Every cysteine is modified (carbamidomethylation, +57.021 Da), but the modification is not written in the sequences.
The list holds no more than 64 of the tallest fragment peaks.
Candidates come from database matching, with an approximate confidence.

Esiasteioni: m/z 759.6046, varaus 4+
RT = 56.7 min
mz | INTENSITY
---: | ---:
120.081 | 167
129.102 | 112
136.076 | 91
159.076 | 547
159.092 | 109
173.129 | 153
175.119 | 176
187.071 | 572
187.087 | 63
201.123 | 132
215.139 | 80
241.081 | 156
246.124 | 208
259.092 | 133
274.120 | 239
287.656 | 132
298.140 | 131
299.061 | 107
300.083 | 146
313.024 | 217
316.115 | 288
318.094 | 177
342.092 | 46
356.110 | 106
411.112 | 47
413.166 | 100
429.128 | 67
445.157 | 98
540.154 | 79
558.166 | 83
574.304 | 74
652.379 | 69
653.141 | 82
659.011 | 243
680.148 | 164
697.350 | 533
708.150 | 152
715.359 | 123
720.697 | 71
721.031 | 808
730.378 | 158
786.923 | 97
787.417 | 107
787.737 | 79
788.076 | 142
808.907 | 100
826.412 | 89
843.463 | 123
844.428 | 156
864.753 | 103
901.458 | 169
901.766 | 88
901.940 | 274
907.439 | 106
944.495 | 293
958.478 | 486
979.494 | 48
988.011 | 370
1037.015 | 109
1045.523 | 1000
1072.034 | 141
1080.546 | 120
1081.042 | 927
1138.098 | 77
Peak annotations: y1+ at 175.119; y4+ at 574.304; y4++ at 287.656; y12++ at 730.378; y13++ at 786.923; y14++ at 843.463; y16++ at 944.495; y17++ at 988.011; y17+++ at 659.011; y18++ at 1045.523; y18+++ at 697.350; y19++ at 1081.042; y19+++ at 721.031; y21+++ at 787.737; y24+++ at 907.439; b2+ at 187.071; b3+ at 316.115; b4+ at 445.157; y17-NH3++ at 979.494; y18-NH3++ at 1037.015; y19-H2O++ at 1072.034; a2+ at 159.076; internal-SL-CO at 173.129; internal-SL at 201.123; internal-EE-H2O at 241.081; internal-EE at 259.092; internal-DDS-H2O at 300.083; internal-DDS at 318.094; y21+++ isotope at 788.076
Call: DAEEDDSLAN(deam)SSDLLKELLETGDNRER, probability 0.99
Precursor mass error: +1.4 ppm; Intensity explained: 64%; From protein: Proenkephalin-A (PENK, P01210); Position in protein: 143-169; Taxon: Homo sapiens; Observed mass: 3034.389 Da

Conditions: Species sampled: Homo sapiens. The proteins underwent trypsin digestion. The technique used to fragment the peptides was HCD.